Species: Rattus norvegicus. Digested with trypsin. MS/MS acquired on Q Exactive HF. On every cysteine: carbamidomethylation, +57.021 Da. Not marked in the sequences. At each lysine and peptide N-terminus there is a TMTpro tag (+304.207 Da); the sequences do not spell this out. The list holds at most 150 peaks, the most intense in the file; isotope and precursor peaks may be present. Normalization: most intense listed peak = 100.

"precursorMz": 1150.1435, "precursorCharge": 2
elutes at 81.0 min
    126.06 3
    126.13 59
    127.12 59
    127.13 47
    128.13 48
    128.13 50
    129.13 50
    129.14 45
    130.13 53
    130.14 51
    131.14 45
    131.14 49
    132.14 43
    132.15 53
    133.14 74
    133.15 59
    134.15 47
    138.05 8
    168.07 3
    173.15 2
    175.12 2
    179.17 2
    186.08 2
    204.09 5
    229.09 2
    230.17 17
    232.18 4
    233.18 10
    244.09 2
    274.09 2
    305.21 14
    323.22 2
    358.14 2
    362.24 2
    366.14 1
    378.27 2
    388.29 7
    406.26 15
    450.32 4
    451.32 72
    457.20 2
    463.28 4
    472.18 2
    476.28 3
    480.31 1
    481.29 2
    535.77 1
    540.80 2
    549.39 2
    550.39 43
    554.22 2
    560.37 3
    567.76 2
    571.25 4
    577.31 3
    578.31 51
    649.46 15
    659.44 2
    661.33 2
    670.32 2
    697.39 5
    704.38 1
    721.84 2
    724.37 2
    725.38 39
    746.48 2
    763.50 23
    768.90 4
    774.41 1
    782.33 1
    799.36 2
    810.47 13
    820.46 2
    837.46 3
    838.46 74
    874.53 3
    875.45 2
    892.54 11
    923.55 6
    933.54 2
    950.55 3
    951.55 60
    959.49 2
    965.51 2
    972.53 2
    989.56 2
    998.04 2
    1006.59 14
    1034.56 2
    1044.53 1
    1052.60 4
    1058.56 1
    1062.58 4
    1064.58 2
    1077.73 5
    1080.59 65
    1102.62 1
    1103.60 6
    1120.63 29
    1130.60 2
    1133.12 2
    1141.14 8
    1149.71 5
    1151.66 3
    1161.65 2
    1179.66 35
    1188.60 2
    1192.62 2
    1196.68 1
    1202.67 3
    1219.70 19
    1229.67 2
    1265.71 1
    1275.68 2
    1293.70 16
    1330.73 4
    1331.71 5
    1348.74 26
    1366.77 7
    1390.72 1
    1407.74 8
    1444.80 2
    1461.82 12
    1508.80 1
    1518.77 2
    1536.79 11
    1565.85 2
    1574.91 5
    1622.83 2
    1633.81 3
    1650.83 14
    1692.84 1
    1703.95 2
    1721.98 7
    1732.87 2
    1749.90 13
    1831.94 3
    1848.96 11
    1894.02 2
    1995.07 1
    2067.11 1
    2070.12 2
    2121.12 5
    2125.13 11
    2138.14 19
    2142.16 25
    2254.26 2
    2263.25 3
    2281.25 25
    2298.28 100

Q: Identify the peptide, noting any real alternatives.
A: TGDFLIEVNNENVVK
Confidence in the match: near certain

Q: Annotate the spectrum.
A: reporter ion = 126.13, reporter ion = 127.12, reporter ion = 127.13, reporter ion = 128.13, reporter ion = 128.13, reporter ion = 129.13, reporter ion = 129.14, reporter ion = 130.13, reporter ion = 130.14, reporter ion = 131.14, reporter ion = 131.14, reporter ion = 132.14, reporter ion = 132.15, reporter ion = 133.14, reporter ion = 133.15, reporter ion = 134.15, int NN = 229.09, int NE = 244.09, tag ion = 305.21, int NNE = 358.14, a1 = 378.27, b1 = 406.26, y1 = 451.32, int EVNN = 457.20, b2 = 463.28, int NNEN = 472.18, y2 = 550.39, b3 = 578.31, y3 = 649.46, a4 = 697.39, b4 = 725.38, y4-NH3 = 746.48, y4 = 763.50, a5 = 810.47, b5-H2O = 820.46, b5 = 838.46, y5-H2O = 874.53, y5 = 892.54, a6 = 923.55, b6-H2O = 933.54, b6 = 951.55, y6-NH3 = 989.56, y6 = 1006.59, a7 = 1052.60, b7-H2O = 1062.58, b7 = 1080.59, y7-H2O = 1102.62, y7-NH3 = 1103.60, y7 = 1120.63, p-H2O^2+ = 1141.14, a8 = 1151.66, b8-H2O = 1161.65, b8 = 1179.66, y8-NH3 = 1202.67, y8 = 1219.70, a9 = 1265.71, b9-H2O = 1275.68, b9 = 1293.70, y9-H2O = 1330.73, y9-NH3 = 1331.71, y9 = 1348.74, b10-NH3 = 1390.72, b10 = 1407.74, y10-NH3 = 1444.80, y10 = 1461.82, a11 = 1508.80, b11-H2O = 1518.77, b11 = 1536.79, y11 = 1574.91, a12 = 1622.83, b12-NH3 = 1633.81, b12 = 1650.83, y12-H2O = 1703.95, y12 = 1721.98, b13-NH3 = 1732.87, b13 = 1749.90, b14-NH3 = 1831.94, b14 = 1848.96, y14 = 1894.02

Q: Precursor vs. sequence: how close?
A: A theoretical m/z of 1150.1431 puts the error at +0.3 ppm.

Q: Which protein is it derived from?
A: SH3 and multiple ankyrin repeat domains protein 2 (Shank2, Q9QX74), residues 303 to 317.

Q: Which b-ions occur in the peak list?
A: b1, b2, b3, b4, b5, b6, b7, b8, b9, b10, b11, b12, b13 and b14.

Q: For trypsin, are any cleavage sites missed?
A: Zero.